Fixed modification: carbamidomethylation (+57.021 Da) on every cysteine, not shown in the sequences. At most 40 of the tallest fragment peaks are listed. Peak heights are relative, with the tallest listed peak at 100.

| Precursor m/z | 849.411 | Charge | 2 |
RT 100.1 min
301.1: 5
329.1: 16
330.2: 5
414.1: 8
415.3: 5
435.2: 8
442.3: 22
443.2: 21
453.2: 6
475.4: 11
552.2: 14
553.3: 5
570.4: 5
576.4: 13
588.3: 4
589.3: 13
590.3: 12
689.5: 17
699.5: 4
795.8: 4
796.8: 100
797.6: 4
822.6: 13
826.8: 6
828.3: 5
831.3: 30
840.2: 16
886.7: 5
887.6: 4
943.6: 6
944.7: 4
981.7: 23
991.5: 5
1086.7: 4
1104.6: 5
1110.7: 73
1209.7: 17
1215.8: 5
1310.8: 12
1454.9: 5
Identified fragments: {"475.4": "y5", "576.4": "y6", "689.5": "y7", "981.7": "y9", "1110.7": "y10", "1209.7": "y11", "1310.8": "y12", "1454.9": "y14", "301.1": "b3", "588.3": "b6", "570.4": "b6-H2O", "828.3": "b8-H2O", "991.5": "b9-H2O", "1104.6": "b10-H2O", "840.2": "precursor-H2O++"}
First choice: ENGSTVEEYITSAVAK
Confidence: firm
Intensity explained: 40%; Cleavages seen: 9 of 15; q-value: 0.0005; Taxon: Bacillus subtilis; Measured neutral mass: 1696.807 Da; Peptide ends: one end was not made by the enzyme

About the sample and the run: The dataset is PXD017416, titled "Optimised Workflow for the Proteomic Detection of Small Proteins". organism=Bacillus subtilis subsp. subtilis str. 168. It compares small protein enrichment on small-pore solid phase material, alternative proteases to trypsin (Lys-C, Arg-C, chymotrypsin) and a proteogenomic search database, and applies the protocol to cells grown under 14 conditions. Recorded for this sample: strain: 168 trp+; material: cells; extract: trypsin digest; method: LTQ Orbitrap Elite, CID. Proteins were subjected to digestion with trypsin. Peptide fragmentation: CID. Fragment m/z values are accurate only to about 0.5.